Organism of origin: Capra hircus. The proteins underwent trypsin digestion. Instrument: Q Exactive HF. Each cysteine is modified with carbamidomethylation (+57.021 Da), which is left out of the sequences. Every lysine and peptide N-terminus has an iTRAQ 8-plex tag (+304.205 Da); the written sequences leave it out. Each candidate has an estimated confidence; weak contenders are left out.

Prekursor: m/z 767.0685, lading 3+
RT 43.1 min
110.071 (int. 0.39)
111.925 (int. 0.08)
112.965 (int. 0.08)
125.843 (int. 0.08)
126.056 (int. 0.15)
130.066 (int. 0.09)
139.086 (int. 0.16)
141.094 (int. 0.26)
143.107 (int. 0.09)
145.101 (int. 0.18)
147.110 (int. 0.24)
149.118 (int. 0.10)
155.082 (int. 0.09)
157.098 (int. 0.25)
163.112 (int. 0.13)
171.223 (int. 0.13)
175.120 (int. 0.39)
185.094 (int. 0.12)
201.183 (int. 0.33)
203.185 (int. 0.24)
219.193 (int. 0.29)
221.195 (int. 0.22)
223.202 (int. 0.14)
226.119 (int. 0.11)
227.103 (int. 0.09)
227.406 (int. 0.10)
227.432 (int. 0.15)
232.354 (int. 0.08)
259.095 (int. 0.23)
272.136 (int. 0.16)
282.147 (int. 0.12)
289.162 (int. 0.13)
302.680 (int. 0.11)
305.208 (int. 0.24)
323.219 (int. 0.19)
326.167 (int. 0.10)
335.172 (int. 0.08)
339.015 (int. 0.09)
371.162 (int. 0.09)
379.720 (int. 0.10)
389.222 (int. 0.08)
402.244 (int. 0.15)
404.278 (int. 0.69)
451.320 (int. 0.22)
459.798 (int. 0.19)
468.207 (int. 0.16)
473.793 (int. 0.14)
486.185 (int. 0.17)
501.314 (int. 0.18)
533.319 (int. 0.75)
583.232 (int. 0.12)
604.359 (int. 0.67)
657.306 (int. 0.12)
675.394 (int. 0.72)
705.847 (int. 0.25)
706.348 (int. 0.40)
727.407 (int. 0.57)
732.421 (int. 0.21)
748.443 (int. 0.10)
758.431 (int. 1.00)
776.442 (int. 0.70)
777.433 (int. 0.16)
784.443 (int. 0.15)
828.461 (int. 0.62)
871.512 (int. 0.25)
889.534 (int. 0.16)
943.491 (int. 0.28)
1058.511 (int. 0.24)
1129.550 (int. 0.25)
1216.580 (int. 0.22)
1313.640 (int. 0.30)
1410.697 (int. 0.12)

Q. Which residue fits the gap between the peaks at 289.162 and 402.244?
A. Delta = 113.082; match: leucine or isoleucine (L/I) (residue mass 113.084).

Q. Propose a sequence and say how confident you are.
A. VEAATLPPSADDTPEVLNR
Probability: 99%

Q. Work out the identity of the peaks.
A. 758.43 b5-H2O+, 533.32 b2+, 675.39 b4+, 776.44 b5+, 404.28 b1+, 604.36 b3+, 828.46 y7+, 727.41 y6+, 706.35 y13++ 13C, 175.12 y1+, 1313.64 y12+, 943.49 y8+, 871.51 b6-H2O+, 1129.55 y10+, 705.85 y13++, 157.10 internal PS-CO, 1058.51 y9+, 1216.58 y11+, 501.31 y4+, 486.19 internal PSADD, 889.53 b6+, 468.21 internal PPSAD, 272.14 y2-NH3+, 402.24 y3+, 289.16 y2+, 282.15 internal PPS, 1410.70 y13+, 185.09 internal PS, 583.23 internal PPSADD, 227.10 internal PE

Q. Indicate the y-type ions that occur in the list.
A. y1, y2, y3, y4, y6, y7, y8, y9, y10, y11, y12 and y13.